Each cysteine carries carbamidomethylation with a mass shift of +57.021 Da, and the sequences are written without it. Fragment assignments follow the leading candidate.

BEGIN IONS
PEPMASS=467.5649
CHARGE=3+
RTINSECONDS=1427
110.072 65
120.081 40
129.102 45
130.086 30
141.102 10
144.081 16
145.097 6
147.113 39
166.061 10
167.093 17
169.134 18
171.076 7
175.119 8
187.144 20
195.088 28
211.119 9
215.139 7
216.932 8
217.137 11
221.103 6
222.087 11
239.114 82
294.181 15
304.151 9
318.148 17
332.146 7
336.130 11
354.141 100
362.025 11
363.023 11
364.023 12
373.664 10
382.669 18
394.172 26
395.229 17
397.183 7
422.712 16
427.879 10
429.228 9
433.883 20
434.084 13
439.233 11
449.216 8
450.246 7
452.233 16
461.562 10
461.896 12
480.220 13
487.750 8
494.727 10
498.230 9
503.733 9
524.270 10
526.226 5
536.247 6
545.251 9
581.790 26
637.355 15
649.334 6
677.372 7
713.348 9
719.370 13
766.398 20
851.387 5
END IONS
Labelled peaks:
imm H	110.07
imm F	120.08
y1-H2O	129.10
y1-NH3	130.09
y1	147.11
a2	211.12
b2-H2O	221.10
b2	239.11
y2	294.18
b6++	318.15
b7-H2O++	373.66
b7++	382.67
y3	395.23
HTSA internal	397.18
y11+++	433.88
y7++	452.23
precursor-H2O+++	461.56
precursor-H2O+++ 13C	461.90
b5-H2O	480.22
y8++	487.75
b9-H2O++	494.73
b5	498.23
b9++	503.73
y4	524.27
b10-H2O++	545.25
y10++	581.79
y5	637.36
y6	766.40
Proposed peptide: THTSAHEIETFK
ID confidence: confident
Elemental formula: C61H93N17O21; Cleavages seen: 10 of 11; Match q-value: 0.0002; Observed mass: 1399.673 Da

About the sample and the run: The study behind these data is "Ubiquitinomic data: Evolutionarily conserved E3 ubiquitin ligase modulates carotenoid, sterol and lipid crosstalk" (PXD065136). The sample was sourced from Phaffia rhodozyma. Sample details: strain: CBS 6938; genotype: wild type; material: cells; time: 12 h culture; extract: K-ε-GG ubiquitin remnant peptide enrichment. Digestion was done with trypsin. MS2 spectra: HCD, acquired on Q Exactive HF-X.